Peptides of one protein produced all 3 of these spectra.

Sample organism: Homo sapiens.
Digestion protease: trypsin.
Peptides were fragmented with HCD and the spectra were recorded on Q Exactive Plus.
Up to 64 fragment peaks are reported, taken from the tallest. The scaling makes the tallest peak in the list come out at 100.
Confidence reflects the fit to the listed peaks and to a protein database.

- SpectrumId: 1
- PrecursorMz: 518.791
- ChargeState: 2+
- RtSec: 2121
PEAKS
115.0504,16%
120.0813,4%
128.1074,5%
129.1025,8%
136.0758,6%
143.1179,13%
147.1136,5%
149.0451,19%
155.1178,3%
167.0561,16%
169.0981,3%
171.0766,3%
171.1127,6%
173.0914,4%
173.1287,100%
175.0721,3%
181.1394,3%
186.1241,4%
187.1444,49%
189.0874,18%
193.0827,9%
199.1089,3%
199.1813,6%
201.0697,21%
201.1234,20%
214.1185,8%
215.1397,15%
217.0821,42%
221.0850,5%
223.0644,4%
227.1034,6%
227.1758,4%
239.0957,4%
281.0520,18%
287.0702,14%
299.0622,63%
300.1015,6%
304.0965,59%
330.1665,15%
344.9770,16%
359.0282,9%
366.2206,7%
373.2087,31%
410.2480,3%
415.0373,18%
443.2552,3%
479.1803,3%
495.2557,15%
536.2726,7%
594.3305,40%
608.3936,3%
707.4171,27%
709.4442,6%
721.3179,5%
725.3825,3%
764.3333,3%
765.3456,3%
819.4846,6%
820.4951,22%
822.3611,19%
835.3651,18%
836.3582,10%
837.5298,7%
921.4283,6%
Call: SELLVEQGR[Label:13C(6)] (0.99)
Fragment ions:
b2 217.0821
y5 594.3305
y6 707.4171
y7 820.4951
a2 189.0874
y4 495.2557
b3 330.1665
y3 366.2206
y1 181.1394
b4 443.2552

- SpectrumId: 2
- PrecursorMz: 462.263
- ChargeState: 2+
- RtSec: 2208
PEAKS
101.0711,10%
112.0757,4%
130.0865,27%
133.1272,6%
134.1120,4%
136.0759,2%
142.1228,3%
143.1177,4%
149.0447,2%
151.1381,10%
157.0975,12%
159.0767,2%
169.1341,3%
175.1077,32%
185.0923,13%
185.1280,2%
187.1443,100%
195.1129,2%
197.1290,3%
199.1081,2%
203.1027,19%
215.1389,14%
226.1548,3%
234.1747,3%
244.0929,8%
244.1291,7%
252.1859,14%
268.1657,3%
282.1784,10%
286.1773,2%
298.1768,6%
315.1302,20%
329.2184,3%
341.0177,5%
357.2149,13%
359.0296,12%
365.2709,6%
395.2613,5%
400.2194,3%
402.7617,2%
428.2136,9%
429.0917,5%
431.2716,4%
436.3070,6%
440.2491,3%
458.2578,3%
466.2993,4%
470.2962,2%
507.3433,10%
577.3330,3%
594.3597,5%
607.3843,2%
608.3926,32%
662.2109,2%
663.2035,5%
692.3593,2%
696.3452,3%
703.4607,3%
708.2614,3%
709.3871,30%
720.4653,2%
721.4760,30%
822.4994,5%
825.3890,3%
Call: TLDQAIMK[Label:2H(4)] (0.99)
Fragment ions:
a2 187.1443
y6 709.3871
internal DQA 315.1302
b2 215.1389
y2 282.1784
y1 151.1381
Q immonium 101.0711
internal LDQA 428.2136
y1-H2O 133.1272
y5 594.3597
y3 395.2613
y1-NH3 134.1120
y4 466.2993
b2-H2O 197.1290
y5-NH3 577.3330
y6-NH3 692.3593

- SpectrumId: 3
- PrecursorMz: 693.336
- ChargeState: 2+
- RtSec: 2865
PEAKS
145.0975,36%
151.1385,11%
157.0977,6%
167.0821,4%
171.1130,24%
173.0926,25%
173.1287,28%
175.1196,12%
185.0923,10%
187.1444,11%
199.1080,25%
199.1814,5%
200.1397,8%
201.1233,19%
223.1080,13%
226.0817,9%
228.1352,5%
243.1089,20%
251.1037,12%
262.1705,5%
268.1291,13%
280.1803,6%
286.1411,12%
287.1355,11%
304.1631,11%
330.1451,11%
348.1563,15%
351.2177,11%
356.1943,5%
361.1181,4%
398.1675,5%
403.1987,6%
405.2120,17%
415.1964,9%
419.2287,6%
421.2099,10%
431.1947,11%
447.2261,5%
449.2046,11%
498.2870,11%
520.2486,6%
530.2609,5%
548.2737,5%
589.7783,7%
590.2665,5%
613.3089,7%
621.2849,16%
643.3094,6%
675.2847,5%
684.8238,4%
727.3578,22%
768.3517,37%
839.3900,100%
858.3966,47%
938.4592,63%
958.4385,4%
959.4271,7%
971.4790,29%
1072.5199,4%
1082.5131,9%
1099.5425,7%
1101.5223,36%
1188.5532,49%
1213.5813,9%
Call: TANQLMNDFAEK[Label:2H(4)] (0.99)
Fragment ions:
y7 858.3966
a2 145.0975
y8 971.4790
b2 173.0926
y6 727.3578
internal FAE 348.1563
y4 498.2870
y1 151.1385
y3 351.2177
b3 287.1355
internal FAE-H2O 330.1451
y10 1213.5813
b4 415.1964
y9-NH3 1082.5131
y5 613.3089
y9 1099.5425
y2 280.1803
internal NQL 356.1943
y2-H2O 262.1705
b4-NH3 398.1675
internal MND 361.1181
parent-NH3++ 684.8238

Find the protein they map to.
DNA repair protein RAD50 (RAD50, Q92878).

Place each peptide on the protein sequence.
SELLVEQGR (344-352), TANQLMNDFAEK (410-421), TLDQAIMK (1127-1134).

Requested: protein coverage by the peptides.
29 of 1312 amino acid residues (2%).